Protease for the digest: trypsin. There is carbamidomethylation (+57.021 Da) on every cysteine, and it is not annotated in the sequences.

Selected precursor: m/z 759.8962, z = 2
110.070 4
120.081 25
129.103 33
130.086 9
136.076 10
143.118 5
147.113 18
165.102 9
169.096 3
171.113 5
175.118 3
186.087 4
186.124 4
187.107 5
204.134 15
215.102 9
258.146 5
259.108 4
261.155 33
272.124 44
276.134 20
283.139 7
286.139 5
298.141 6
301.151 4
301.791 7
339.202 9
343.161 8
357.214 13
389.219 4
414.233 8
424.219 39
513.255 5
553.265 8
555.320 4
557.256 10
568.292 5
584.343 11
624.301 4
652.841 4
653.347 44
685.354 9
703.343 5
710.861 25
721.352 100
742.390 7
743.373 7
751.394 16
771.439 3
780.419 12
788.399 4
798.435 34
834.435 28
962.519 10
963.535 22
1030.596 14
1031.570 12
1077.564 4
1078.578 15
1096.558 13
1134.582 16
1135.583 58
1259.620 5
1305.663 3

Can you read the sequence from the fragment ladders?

Precursor (2+) at m/z 759.8962: neutral mass 1517.778 Da.

For the y series, read from the C-terminus and start from water plus a proton (19.018):
y1 147.113: +128.095 = K
y2 204.134: +57.021 = G
y3 261.155: +57.021 = G
y4 424.219: +163.064 = Y
y5 553.265: +129.046 = E
y6 624.301: +71.036 = A
y7 721.352: +97.051 = P
y8 834.435: +113.083 = L/I
y10 1077.564: +243.129 = tentatively D + K, or R + S, order unknown
y11 1134.582: +57.018 = G
Last y ion to whole peptide (MH+): 384.20 = an unassigned stretch

The b series is read from the N-terminus and starts from a proton (1.007):
b2 215.102: +214.095 = tentatively D + V, order unknown
b3 272.124: +57.022 = G
b ion 557.256: +285.132 = tentatively E + R, or V + W, order unknown
b ion 685.354: +128.098 = K
b ion 798.435: +113.081 = L/I

Given the precursor mass, the b ion at 272.124 and the y ion at 1134.582 break bonds that are 113.09 apart: L/I
Given the precursor mass, the b ion at 557.256 and the y ion at 1077.564 break bonds that are 115.03 apart: D

That gives [214.095]GLGDKLPAEYGGK; these steps do not settle the rest. Leu and Ile weigh the same, so both are written L.

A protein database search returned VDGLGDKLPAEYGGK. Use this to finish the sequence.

VD accounts for the 214.095 gap (calc. 214.095).
Calculated mass 1517.773 Da; observed 1517.778 Da.

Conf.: secure
Explained peaks:
147.11 y1
204.13 y2
261.16 y3
424.22 y4
553.27 y5
624.30 y6
721.35 y7
834.44 y8
1077.56 y10
1134.58 y11
652.84 y13 2+
215.10 b2
272.12 b3
557.26 b6
685.35 b7
798.44 b8
129.10 y1-H2O
130.09 y1-NH3
186.12 y2-H2O
703.34 y7-H2O
780.42 b8-H2O
187.11 a2
143.12 int(GL-CO)
169.10 int(PA)
171.11 int(GL)
286.14 int(DGL)
298.14 int(PAE)
301.15 int(GDK)
343.16 int(DGLG)
357.21 int(DKL)
414.23 int(LGDK)
136.08 immonium Y